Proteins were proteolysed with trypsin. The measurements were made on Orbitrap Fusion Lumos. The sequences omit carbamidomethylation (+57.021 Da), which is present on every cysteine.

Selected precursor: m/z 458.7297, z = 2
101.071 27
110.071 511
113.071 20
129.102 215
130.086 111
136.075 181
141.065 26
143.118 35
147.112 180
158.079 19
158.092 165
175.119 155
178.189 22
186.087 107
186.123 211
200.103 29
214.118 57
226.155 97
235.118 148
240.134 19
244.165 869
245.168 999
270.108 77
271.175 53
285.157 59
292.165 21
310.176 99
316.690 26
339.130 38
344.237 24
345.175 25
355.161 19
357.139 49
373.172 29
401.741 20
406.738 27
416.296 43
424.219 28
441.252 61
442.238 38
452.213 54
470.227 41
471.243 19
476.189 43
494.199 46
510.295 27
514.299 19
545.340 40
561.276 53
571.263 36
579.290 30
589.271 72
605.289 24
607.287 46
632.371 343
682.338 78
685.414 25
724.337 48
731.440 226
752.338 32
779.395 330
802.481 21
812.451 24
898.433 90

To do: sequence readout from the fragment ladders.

In neutral form, the 2+ precursor at m/z 458.7297 has a mass of 915.445 Da.

y series, C-terminal end first, starting from the mass of water plus a proton (19.018):
y1 147.112: +128.094 = K
y2 310.176: +163.064 = Y
y4 510.295: +200.119 = a gap that fits L/I + S, or T + V (order open)
y6 682.338: +172.043 = a gap that fits D + G (order open)
y7 779.395: +97.057 = P
Interval from the last y ion to the full peptide (MH+): 137.06 = H

b ladder, starting at 1.007 for a proton, read from the N-terminus:
b2 235.118: +234.111 = a gap that fits A + Y, or F + S, or H + P (order open)
b(n) 494.199: +259.081 = a gap that fits C(+57.02) + V, or M + Q (order open)
b(n) 607.287: +113.088 = L/I
MH+ minus water minus the last b ion: 291.15 = a gap that fits K + Y (order open)

From b 494.199, y 510.295 and the neutral mass: 87.03 = S

These singly charged ions give only part of the sequence: HP<gap 172.043>SLYK. Mass does not tell L from I, so L stands for either.

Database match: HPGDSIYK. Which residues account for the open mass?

- GD: calculated 172.048, observed 172.043
Calculated mass 915.445 Da; observed 915.445 Da.

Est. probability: 0.99
Marked peaks:
- immonium H, 110.071
- y7, 779.395
- y1-H2O, 129.102
- immonium Y, 136.075
- y1, 147.112
- b2, 235.118
- y1-NH3, 130.086
- y2, 310.176
- y6, 682.338
- int(PGD), 270.108
- b6-H2O, 589.271
- int(PGDS), 357.139
- b5, 494.199
- b6, 607.287
- b5-H2O, 476.189
- int(PGDSI), 470.227
- b7-H2O, 752.338
- a6, 579.290
- int(GDSI), 373.172
- y4, 510.295
- y2-H2O, 292.165